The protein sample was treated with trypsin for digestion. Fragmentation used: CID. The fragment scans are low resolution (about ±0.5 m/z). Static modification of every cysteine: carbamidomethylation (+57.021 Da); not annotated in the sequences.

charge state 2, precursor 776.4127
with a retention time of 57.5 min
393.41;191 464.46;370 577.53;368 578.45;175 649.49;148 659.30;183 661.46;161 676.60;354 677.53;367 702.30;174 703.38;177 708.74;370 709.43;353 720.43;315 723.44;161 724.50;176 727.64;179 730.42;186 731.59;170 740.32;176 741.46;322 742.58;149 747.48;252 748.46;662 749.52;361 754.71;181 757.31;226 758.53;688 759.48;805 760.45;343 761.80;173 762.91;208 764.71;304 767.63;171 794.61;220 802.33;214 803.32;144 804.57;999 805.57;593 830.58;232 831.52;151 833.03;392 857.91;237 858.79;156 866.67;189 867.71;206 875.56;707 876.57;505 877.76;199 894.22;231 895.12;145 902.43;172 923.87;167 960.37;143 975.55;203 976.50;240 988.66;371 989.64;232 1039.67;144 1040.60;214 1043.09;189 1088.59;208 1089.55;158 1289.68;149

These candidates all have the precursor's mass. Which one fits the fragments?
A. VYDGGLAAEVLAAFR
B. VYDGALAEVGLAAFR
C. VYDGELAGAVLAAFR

Chosen: C (VYDGELAGAVLAAFR). Matched b and y ion counts: 10 for A, 6 for B and 13 for C.

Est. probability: 99%
Marked peaks: [(804.57, "y8"), (875.56, "y9"), (748.46, "b7"), (988.66, "y10"), (464.46, "y4"), (577.53, "y5"), (677.53, "b6"), (749.52, "b7 isotope"), (676.60, "y6"), (747.48, "y7"), (989.64, "y10 isotope"), (1088.59, "b11"), (975.55, "b10"), (393.41, "y3"), (730.42, "b7-H2O"), (578.45, "y5 isotope"), (767.63, "p-H2O++"), (1089.55, "b11 isotope"), (649.49, "a6")]